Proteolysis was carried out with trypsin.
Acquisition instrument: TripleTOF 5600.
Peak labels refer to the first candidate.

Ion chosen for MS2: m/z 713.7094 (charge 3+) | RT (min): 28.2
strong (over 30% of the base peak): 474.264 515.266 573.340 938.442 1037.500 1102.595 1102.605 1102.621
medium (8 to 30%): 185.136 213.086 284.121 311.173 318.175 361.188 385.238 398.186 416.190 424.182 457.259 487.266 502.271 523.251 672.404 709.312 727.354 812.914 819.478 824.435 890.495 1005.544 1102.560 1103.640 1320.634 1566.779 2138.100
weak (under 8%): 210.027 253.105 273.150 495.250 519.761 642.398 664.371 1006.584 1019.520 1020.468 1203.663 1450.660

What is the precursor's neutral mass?
That works out to 2138.106 Da: (m/z − 1.00728) × 3.

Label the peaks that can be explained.
361.19 y3 +ADR, 474.26 y4 +I, 573.34 y5 +V, 672.40 y6 +V, 819.48 y7 +F, 890.50 y8 +A, 1005.54 y9 +D, 1102.60 y10 +P, 812.91 y15^2+, 416.19 b3 +WTQ, 515.27 b4 +V, 727.35 b6 +PD, 938.44 b8 +PN, 1037.50 b9 +V, 1320.63 b12 +PDA, 1566.78 b14 +FV, 398.19 b3-H2O, 1019.52 b9-H2O, 1020.47 b9-NH3, 1450.66 b13-NH3, 487.27 a4, 311.17 int(PNV), 424.18 int(PDPN), 523.25 int(PDPNV)

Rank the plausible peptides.
WTQVPDPNVPDAFVVIADR (0.90)